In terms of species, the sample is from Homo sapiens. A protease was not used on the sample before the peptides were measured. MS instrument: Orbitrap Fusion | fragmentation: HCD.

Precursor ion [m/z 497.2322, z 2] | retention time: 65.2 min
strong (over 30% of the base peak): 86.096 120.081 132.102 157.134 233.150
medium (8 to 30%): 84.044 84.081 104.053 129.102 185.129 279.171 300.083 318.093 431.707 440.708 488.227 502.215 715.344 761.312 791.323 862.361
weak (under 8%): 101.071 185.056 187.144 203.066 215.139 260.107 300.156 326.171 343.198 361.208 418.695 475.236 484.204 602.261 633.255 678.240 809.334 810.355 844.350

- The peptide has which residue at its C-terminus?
  Leucine or isoleucine [L/I].

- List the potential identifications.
  ALDSDMQTL (99%)

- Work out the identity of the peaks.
  84.044 -> immonium Q-NH3 | 86.096 -> immonium L/I | 101.071 -> immonium Q | 104.053 -> immonium M | 132.102 -> y1 | 157.134 -> a2 | 185.056 -> int(DS-H2O) | 185.129 -> b2 | 203.066 -> int(DS) | 215.139 -> y2-H2O | 233.150 -> y2 | 260.107 -> int(MQ) | 300.083 -> int(DSD-H2O) | 300.156 -> b3 | 318.093 -> int(DSD) | 343.198 -> y3-H2O | 361.208 -> y3 | 484.204 -> b5-H2O | 488.227 -> precursor-H2O²⁺ | 502.215 -> b5 | 633.255 -> b6 | 761.312 -> b7 | 791.323 -> y7-H2O | 809.334 -> y7 | 844.350 -> b8-H2O | 862.361 -> b8

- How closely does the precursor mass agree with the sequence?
  m/z calculated: 497.2315. Resulting error: +1.4 ppm.

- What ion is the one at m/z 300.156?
  The signal at m/z 300.156 is annotated b3: the first 3 residues (ALD), charge 1+.